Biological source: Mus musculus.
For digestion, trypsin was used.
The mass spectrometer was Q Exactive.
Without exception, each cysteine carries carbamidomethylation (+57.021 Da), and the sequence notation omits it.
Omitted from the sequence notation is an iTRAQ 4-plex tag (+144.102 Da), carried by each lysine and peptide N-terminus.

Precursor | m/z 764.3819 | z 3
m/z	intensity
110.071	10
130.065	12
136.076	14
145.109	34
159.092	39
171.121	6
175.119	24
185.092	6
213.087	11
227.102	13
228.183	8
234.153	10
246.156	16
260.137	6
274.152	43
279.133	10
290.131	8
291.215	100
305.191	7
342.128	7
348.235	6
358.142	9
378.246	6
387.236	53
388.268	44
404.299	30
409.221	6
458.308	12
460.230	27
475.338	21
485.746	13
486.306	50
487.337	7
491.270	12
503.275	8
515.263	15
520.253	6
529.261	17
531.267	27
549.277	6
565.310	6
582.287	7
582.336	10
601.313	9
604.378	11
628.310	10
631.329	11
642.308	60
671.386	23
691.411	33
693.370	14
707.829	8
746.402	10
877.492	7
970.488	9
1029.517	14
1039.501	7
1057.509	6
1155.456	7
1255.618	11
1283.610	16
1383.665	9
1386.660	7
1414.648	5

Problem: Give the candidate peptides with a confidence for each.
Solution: DNTRPGANSPEMWSEAIK
Estimated confidence: secure, 99%

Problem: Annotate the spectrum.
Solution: whole tag (145.109), Imm-W (159.092), b_1 (260.137), y_1 (291.215), int PEM (358.142), y_2 (404.299), y_3-NH3 (458.308), y_3 (475.338), b_8 2+ (485.746), b_9-H2O 2+ (520.253), b_9 2+ (529.261), y_4 (604.378), b_4 (631.329), b_11 2+ (642.308), y_5 (691.411), b_12 2+ (707.829), y_6 (877.492), b_8 (970.488), a_9 (1029.517), b_9-H2O (1039.501), b_9 (1057.509), a_11 (1255.618), b_11 (1283.610), a_12 (1386.660), b_12 (1414.648)

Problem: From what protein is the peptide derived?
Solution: ATP-dependent RNA helicase DDX1 (Ddx1, Q91VR5), residues 473 to 490.

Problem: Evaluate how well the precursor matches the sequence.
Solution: Against the calculated m/z of 764.3825, the error is -0.7 ppm.

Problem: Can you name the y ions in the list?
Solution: y1, y2, y3, y4, y5 and y6.

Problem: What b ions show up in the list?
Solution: b1, b4, b8, b9, b11 and b12.